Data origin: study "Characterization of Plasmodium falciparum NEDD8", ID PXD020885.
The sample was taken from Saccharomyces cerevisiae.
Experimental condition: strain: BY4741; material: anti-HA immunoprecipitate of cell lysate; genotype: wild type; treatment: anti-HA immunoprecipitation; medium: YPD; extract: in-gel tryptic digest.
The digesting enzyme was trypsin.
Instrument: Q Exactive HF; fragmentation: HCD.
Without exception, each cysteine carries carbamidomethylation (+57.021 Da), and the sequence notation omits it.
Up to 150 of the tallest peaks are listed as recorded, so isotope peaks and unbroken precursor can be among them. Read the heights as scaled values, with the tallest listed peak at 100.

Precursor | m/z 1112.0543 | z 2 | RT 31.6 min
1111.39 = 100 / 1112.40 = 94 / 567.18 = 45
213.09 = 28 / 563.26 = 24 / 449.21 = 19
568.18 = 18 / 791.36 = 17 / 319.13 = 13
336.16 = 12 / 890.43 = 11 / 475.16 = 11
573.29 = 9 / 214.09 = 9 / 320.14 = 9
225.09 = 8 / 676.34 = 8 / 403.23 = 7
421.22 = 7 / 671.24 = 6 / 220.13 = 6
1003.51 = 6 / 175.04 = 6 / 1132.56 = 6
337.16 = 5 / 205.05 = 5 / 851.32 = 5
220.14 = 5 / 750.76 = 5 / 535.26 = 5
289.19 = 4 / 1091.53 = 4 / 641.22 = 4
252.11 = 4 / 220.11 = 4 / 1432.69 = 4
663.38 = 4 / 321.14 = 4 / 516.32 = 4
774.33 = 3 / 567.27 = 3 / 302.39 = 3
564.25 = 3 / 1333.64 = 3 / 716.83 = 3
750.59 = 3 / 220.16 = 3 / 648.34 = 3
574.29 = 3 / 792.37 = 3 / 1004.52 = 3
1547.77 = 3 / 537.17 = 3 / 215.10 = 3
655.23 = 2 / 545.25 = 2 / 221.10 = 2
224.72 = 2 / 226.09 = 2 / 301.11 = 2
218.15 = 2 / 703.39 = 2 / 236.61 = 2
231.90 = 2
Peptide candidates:
- FICSGNTMPIVLVDWSDIR	fair
Precursor neutral mass: 2222.094 Da
Annotated peaks:
- 791.36: y6
- 890.43: y7
- 676.34: y5
- 403.23: y3
- 1003.51: y8
- 774.33: y6-NH3
- 1333.64: b12
- 648.34: y11-NH3^2
- 1004.52: y8 13C
- 1547.77: b14